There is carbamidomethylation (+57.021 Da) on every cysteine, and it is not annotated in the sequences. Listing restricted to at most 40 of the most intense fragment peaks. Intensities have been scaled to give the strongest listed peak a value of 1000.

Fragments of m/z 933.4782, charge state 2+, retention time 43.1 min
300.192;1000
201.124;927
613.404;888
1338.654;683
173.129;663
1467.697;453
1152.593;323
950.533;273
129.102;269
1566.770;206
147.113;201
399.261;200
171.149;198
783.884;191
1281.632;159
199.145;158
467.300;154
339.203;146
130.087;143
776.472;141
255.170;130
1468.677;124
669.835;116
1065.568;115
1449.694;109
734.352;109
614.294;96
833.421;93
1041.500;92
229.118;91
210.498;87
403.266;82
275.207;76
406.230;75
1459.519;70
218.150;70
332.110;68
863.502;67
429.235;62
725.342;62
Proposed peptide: SIVVEGESDSSYPLQKK, 0.99
Mods: none
Monoisotopic mass: 1864.9418 Da
Error: +0.0 ppm
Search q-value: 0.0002
Protein match: Asparagine--tRNA ligase (asnC, Q185B5)
Protein's organism: Clostridioides difficile
Observed mass: 1864.942 Da
Residues whose order the peaks leave open: S1-I2, P13-L14
Assigned peaks:
300.192;1000 [b3]
201.124;927 [b2]
613.404;888 [y5]
1338.654;683 [y12]
173.129;663 [a2]
1467.697;453 [y13]
1152.593;323 [y10]
950.533;273 [y8]
129.102;269 [y1-H2O]
1566.770;206 [y14]
147.113;201 [y1]
399.261;200 [b4]
171.149;198 [VV-CO internal]
783.884;191 [y14 2+]
1281.632;159 [y11]
199.145;158 [VV internal]
467.300;154 [PLQK internal]
339.203;146 [PLQ internal]
130.087;143 [y1-NH3]
776.472;141 [y6]
255.170;130 [?]
1468.677;124 [?]
669.835;116 [y12 2+]
1065.568;115 [y9]
1449.694;109 [y13-H2O]
734.352;109 [y13 2+]
614.294;96 [?]
833.421;93 [y15 2+]
1041.500;92 [?]
229.118;91 [VE internal]
210.498;87 [?]
403.266;82 [y3]
275.207;76 [y2]
406.230;75 [?]
1459.519;70 [?]
218.150;70 [?]
332.110;68 [ESD internal]
863.502;67 [y7]
429.235;62 [?]
725.342;62 [y13-H2O 2+]

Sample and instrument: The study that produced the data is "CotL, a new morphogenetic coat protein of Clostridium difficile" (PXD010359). Organism of origin: Clostridioides difficile 630. Sample details: strain: 630; material: spores; extract: total spore proteins, urea 8 M. Protein cleavage by trypsin. Tandem mass spectra were obtained on Q Exactive HF by means of HCD fragmentation.